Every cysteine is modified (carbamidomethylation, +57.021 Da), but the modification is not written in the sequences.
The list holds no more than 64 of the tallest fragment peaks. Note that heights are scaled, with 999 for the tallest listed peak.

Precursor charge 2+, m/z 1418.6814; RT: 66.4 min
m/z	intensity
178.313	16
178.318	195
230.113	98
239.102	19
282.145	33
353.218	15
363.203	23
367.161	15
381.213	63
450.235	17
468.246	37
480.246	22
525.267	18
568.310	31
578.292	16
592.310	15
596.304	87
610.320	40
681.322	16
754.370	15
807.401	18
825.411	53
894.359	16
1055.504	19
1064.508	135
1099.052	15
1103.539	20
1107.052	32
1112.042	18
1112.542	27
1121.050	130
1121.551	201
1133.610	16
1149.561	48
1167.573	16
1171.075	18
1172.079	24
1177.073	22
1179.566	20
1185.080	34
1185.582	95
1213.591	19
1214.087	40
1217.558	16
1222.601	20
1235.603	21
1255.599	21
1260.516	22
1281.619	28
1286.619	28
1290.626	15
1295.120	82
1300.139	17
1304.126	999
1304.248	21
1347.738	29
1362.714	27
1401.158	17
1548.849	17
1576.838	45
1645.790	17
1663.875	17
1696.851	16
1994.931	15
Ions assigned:
239.102,y2
367.161,y4
480.246,y5
681.322,y7
1260.516,y13
1255.599,y26^2
1304.126,y27^2
230.113,b2
610.320,b6
754.370,b8
825.411,b9
1362.714,b14
1576.838,b16
1663.875,b17
1235.603,b25^2
1994.931,y20-NH3
1295.120,y27-H2O^2
592.310,b6-H2O
807.401,b9-H2O
1290.626,b27-H2O^2
1548.849,a16
282.145,internal-PPS
381.213,internal-PPSV
468.246,internal-PPSVS
525.267,internal-PPSVSG
ID: TQPPSVSGAPGQRVTISCTGSSSNIGAGY (fairly confident)
Modified residues: only the fixed ones
Share of listed intensity explained: 53%
Bond coverage: 12 of 28
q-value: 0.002

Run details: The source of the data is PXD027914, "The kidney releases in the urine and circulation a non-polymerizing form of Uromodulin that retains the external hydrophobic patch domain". This one is from Homo sapiens. Sample details: method: Orbitrap Fusion Lumos, chymotrypsin digest, EThcD. The sample was digested using chymotrypsin. How were the ions fragmented? By HCD.